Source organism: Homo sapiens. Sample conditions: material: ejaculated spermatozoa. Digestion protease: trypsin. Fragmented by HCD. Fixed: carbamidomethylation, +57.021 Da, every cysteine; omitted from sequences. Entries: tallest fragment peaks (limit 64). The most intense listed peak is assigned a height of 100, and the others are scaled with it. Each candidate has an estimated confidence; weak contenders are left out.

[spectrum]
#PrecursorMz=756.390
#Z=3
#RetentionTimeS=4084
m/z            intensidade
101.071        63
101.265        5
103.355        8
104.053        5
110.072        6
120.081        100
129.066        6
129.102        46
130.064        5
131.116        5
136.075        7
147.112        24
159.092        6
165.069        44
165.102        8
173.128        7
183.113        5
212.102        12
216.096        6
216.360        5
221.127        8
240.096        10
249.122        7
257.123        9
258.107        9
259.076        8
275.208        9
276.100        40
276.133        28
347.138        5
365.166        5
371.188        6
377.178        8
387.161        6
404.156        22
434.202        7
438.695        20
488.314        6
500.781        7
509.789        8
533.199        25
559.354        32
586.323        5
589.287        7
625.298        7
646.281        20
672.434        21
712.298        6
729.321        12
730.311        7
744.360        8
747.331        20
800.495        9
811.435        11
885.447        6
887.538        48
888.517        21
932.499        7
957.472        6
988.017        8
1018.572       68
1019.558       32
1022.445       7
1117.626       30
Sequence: M(+15.99)QQEITFQQVMSQIANVKK
Estimated probability: 99%
Runners-up: -
PTMs: oxidation on M1 | Molecular formula: C97H163N27O31S2 | Bonds covered: 15 of 18 | From protein: Mitochondrial calcium uniporter regulator 1 (MCUR1, Q96AQ8) | Residues: 211-229 | Taxon: Homo sapiens | Neutral mass: 2266.148 Da
Marked peaks: 120.081: imm F | 1018.572: y9 | 101.071: imm Q | 887.538: y8 | 129.102: y1-H2O | 276.100: b2 | 559.354: y5 | 1117.626: y10 | 276.133: int FQ | 533.199: b4 | 147.112: y1 | 404.156: b3 | 672.434: y6 | 747.331: b6 | 646.281: b5 | 212.102: b2-CH4SO | 729.321: b6-H2O | 811.435: y14²⁺ | 240.096: int QE-H2O | 257.123: int QQ | 800.495: y7 | 275.208: y2 | 258.107: int QE | 221.127: int TF-CO | 259.076: b2-NH3 | 988.017: y17-NH3²⁺ | 377.178: int TFQ | 509.789: y9²⁺ | 730.311: b6-NH3 | 500.781: y9-H2O²⁺ | 932.499: y16²⁺ | 249.122: int TF | 1022.445: b8 | 216.096: int SQ | 371.188: int QEI | 488.314: y4 | 347.138: int MSQ | 104.053: imm M